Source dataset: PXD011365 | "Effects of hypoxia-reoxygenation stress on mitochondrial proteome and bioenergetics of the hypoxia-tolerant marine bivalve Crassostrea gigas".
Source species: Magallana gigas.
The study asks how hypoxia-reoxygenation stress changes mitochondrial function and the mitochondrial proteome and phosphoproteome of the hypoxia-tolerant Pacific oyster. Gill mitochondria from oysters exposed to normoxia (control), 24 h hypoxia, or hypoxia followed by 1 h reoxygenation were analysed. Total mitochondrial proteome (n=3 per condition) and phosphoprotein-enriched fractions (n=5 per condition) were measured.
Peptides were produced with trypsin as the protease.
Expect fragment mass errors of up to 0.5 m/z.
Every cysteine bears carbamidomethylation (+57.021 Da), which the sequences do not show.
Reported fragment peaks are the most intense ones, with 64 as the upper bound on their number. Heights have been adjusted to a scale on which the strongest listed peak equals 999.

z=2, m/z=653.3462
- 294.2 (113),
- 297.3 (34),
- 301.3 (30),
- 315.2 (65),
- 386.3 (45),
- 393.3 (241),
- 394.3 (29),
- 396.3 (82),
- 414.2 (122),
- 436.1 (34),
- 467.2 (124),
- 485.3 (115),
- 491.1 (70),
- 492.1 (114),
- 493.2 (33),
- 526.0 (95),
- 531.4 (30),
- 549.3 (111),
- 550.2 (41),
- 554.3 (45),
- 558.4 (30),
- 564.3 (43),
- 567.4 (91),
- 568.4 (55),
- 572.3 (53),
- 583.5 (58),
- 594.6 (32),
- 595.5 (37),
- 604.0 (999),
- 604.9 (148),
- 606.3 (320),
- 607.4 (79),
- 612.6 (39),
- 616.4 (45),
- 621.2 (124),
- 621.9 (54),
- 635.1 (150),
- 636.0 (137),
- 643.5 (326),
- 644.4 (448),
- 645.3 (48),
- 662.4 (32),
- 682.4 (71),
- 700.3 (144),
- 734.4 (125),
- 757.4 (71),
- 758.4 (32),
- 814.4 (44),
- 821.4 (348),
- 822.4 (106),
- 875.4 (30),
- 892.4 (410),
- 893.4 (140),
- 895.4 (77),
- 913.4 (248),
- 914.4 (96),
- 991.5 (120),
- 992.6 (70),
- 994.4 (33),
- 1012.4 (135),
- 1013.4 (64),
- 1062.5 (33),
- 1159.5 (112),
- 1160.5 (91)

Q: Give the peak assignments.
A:
294.2 y2
393.3 y3
549.3 y5
606.3 y6
734.4 y7
821.4 y8
892.4 y9
991.5 y10
1062.5 y11
567.4 y12 2+
315.2 b4
414.2 b5
485.3 b6
572.3 b7
700.3 b8
757.4 b9
814.4 b10
913.4 b11
1012.4 b12
1159.5 b13
531.4 y5-H2O
875.4 y9-NH3
297.3 b4-H2O
396.3 b5-H2O
467.2 b6-H2O
554.3 b7-H2O
682.4 b8-H2O
895.4 b11-H2O
994.4 b12-H2O
386.3 a5
644.4 precursor-H2O 2+
394.3 y3 iso1
550.2 y5 iso1
607.4 y6 iso1
758.4 b9 iso1
822.4 y8 iso1
893.4 y9 iso1
914.4 b11 iso1
992.6 y10 iso1
1013.4 b12 iso1
1160.5 b13 iso1

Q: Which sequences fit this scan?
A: {"TAAAVASQGGVVM[Oxidation]K": "99%"}

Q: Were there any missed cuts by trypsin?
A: It has none.

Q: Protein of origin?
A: Sulfide:quinone oxidoreductase, mitochondrial (CGI_10002617, K1QTY5), residues 338 to 351 (shared; other genes: 2).

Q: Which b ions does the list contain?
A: b4, b5, b6, b7, b8, b9, b10, b11, b12 and b13.

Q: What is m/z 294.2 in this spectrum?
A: What appears at m/z 294.2 is y2, namely the last 2 residues (MK), charge 1+.